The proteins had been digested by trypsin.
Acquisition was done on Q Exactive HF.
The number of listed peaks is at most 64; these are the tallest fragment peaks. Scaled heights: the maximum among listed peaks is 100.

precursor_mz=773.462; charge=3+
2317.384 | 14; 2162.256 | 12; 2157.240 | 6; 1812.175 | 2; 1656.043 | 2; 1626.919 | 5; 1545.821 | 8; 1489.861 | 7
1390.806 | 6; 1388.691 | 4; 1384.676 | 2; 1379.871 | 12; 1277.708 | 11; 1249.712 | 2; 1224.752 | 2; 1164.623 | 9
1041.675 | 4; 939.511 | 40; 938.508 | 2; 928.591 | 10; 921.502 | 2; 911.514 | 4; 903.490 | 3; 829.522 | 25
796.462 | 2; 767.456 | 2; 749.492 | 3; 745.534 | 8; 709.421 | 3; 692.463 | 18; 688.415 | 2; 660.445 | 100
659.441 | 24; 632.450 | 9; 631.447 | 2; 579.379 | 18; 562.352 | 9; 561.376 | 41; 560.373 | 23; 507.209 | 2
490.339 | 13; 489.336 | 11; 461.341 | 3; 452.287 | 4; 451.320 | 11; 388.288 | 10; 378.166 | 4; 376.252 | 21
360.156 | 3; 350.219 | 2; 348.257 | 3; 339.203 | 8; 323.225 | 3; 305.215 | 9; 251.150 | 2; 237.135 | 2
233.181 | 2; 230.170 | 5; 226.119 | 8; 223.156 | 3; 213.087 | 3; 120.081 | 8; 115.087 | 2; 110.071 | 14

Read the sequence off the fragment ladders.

A neutral mass of 2317.364 Da follows from the precursor at m/z 773.462 with charge 3+.

y ladder (C-terminus first), start = water + proton (19.018):
y1 451.320: +432.302 = K(+304.21)
y2 579.379: +128.059 = Q
y3 692.463: +113.084 = L/I
y4 829.522: +137.059 = H
y5 928.591: +99.069 = V
y6 1041.675: +113.084 = L/I
y ion 1379.871: +338.196 = a gap (residues unknown)
y ion 1812.175: +432.304 = K(+304.21)
Last y ion to whole peptide (MH+): 506.20 = a gap (residues unknown)

b ladder (N-terminus first), start = proton (1.007):
b ion 378.166: +377.159 = a gap (residues unknown)
b ion 507.209: +129.043 = E
b ion 939.511: +432.302 = K(+304.21)
b ion 1164.623: +225.112 = maybe P + Q; order not shown
b ion 1277.708: +113.085 = L/I
b ion 1489.861: +212.153 = maybe L/I + V; order not shown
b ion 1626.919: +137.058 = H
Spacing between the final b ion and MH+ minus water: 673.44 = a gap (residues unknown)

The steps fix {377.159}EK(tmtpro){225.112}LLVHLQK(tmtpro), where a mass stands for residues that they leave open. L stands for leucine or isoleucine, which have the same mass.

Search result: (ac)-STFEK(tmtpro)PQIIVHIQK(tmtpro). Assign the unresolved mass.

(ac)-STF weighs 377.159, for the gap of 377.159.
PQ weighs 225.111, for the gap of 225.112.
The peptide's calculated mass is 2317.365 Da.

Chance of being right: 0.99
Labelled peaks: 939.511 (b5), 829.522 (y4), 579.379 (y2), 692.463 (y3), 110.071 (imm(H)), 1379.871 (y9), 1277.708 (b8), 451.320 (y1), 928.591 (y5), 305.215 (tag ion), 1164.623 (b7), 562.352 (y2-NH3), 120.081 (imm(F)), 339.203 (int. PQI), 1489.861 (b10), 1626.919 (b11), 911.514 (a5), 1041.675 (y6), 378.166 (b3), 452.287 (int. PQII), 213.087 (b2-H2O), 360.156 (b3-H2O), 709.421 (int. FEK(tmtpro)), 921.502 (b5-H2O), 507.209 (b4), 1812.175 (y10), 688.415 (int. PQIIVH), 350.219 (int. IVH), 767.456 (parent-H2O³⁺), 1249.712 (a8)